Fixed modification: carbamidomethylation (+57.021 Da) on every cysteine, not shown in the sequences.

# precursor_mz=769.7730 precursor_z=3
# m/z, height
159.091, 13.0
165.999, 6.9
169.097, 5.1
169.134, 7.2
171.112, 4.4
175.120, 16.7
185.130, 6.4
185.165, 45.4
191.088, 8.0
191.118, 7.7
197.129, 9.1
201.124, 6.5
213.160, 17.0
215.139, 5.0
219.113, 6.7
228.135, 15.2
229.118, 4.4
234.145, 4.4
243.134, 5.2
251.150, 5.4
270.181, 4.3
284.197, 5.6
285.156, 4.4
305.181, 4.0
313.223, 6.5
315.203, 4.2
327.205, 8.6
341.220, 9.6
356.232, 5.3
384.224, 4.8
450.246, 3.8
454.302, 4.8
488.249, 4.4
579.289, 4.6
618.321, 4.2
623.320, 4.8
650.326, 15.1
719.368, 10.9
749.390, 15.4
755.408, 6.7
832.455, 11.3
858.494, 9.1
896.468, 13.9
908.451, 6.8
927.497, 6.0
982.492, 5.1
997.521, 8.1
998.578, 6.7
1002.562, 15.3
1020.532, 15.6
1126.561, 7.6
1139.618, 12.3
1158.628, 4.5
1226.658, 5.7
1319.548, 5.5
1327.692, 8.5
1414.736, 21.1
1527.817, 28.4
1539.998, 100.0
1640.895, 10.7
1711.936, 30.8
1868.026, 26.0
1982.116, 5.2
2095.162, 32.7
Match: VLGGLGVAIISTSHGLLTGQQASK - very strong, 99%
Calculated monoisotopic mass: 2306.2958 Da | Share of listed intensity explained: 51% | Bond coverage: 17 of 23 | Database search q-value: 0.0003 | Species: Streptomyces rimosus
Peak labels:
171.11: internal-LG
185.13: internal-AI
185.17: a2
197.13: internal-LT-H2O
201.12: internal-IS
213.16: b2
215.14: internal-LT
228.14: internal-LGG
234.15: y2
270.18: b3
284.20: internal-VAI
285.16: internal-GGLG
305.18: y3
327.21: b4
341.22: internal-LGGL
618.32: y6
719.37: y7
755.41: y15-H2O++
832.46: y8
1002.56: y10
1139.62: y11
1226.66: y12
1327.69: y13
1414.74: y14
1527.82: y15
1640.90: y16
1711.94: y17
1868.03: y19
2095.16: y22

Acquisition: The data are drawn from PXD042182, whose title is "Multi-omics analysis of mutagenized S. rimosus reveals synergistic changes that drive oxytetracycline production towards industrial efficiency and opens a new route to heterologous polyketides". Organism: Streptomyces rimosus subsp. rimosus. Experimental condition: material: cells. The peptides result from digestion with trypsin. MS used: Q Exactive HF. Multiply charged fragments may be listed at their singly charged m/z, since the data were charge-deconvoluted.